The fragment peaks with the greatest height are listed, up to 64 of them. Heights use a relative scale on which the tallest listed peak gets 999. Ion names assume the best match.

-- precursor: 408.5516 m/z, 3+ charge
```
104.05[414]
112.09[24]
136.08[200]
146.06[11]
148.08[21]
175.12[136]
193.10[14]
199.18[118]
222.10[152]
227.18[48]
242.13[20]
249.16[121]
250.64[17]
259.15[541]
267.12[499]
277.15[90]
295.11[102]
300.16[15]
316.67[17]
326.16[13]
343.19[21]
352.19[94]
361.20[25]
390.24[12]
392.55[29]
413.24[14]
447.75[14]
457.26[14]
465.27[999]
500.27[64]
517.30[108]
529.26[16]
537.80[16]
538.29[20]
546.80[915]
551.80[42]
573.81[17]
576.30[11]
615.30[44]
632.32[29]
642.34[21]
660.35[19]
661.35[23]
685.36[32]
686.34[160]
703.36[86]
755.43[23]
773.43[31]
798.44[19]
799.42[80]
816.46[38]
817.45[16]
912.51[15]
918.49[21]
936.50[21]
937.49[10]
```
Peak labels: 104.05 Imm-M; 112.09 Imm-R-NH3; 136.08 Imm-Y; 175.12 y1+; 199.18 int LI-CO; 227.18 int LI; 249.16 int YL-CO; 250.64 y3-NH3++; 259.15 y3++; 267.12 a2+; 277.15 int YL; 295.11 b2+; 300.16 int IAD; 316.67 y4++; 343.19 int WR; 352.19 y5++; 390.24 int YLI; 413.24 int LIAD; 465.27 y7++; 500.27 y3-NH3+; 517.30 y3+; 537.80 y8-H2O++; 538.29 y8-NH3++; 546.80 y8++; 615.30 y4-NH3+; 632.32 y4+; 685.36 y5-H2O+; 686.34 y5-NH3+; 703.36 y5+; 798.44 y6-H2O+; 799.42 y6-NH3+; 912.51 y7-NH3+
Peptide call: MYLIADWRR
Confidence: 0.99
Mods: none
Chemical formula: C56H86N16O13S
Intensity explained: 89%
Backbone bonds with an ion: 6 of 8
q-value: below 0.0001
Source protein: Aspartate--tRNA(Asp/Asn) ligase (aspS, Q6LWU0)
Location: 1-9
Organism: Methanococcus maripaludis
Observed mass: 1222.633 Da
Order taken from the database: W7-R8

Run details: The study covers Nitratidesulfovibrio vulgaris str. Hildenborough and Methanococcus maripaludis S2. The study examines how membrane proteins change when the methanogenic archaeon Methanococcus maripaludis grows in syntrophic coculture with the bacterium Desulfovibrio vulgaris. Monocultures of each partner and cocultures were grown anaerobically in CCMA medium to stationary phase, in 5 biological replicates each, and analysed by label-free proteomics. Recorded for this sample: treatment: monoculture; material: whole cells; medium: CCMA medium, anaerobic, 37 °C; time: stationary phase. Protease for the digest: trypsin. Data were collected with HCD fragmentation on Orbitrap Exploris 480.